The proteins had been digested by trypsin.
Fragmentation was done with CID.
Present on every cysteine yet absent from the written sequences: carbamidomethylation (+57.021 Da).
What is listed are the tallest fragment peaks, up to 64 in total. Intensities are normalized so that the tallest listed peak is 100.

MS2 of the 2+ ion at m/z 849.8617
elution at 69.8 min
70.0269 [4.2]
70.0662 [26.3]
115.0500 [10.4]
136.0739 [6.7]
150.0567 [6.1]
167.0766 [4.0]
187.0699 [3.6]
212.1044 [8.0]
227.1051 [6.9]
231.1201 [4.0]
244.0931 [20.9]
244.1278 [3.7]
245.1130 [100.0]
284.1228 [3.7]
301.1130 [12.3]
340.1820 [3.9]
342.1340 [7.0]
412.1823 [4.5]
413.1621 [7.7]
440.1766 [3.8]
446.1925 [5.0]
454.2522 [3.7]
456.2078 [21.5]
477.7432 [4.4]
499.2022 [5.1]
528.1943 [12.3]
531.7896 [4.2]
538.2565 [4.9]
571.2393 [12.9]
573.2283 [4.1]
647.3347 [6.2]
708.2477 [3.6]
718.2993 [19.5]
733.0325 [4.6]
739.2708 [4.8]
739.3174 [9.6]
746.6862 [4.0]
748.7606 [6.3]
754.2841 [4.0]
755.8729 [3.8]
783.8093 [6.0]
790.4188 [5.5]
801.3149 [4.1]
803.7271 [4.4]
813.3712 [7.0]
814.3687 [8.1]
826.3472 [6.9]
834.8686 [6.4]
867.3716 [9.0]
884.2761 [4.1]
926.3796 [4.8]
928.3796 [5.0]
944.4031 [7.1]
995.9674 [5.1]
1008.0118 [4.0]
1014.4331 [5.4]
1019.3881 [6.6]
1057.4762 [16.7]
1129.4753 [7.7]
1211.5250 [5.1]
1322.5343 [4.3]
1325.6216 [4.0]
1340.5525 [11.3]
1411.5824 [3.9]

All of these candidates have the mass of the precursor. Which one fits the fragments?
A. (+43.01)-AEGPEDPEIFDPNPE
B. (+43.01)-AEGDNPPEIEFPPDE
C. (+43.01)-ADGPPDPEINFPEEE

It is A, (+43.01)-AEGPEDPEIFDPNPE. Ion types: b and y; matched: 9 for A, 3 for B and 1 for C.

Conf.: good, 90%
Peaks accounted for: 70.0662 [P immonium] | 115.0500 [b1] | 187.0699 [int EG] | 212.1044 [int PN] | 227.1051 [y2-H2O] | 244.0931 [b2] | 245.1130 [y2] | 284.1228 [int EGP] | 301.1130 [b3] | 342.1340 [y3-NH3] | 456.2078 [y4] | 571.2393 [y5] | 718.2993 [y6] | 813.3712 [y7-H2O] | 814.3687 [y7-NH3] | 1057.4762 [y9] | 1322.5343 [b12-H2O] | 1340.5525 [b12]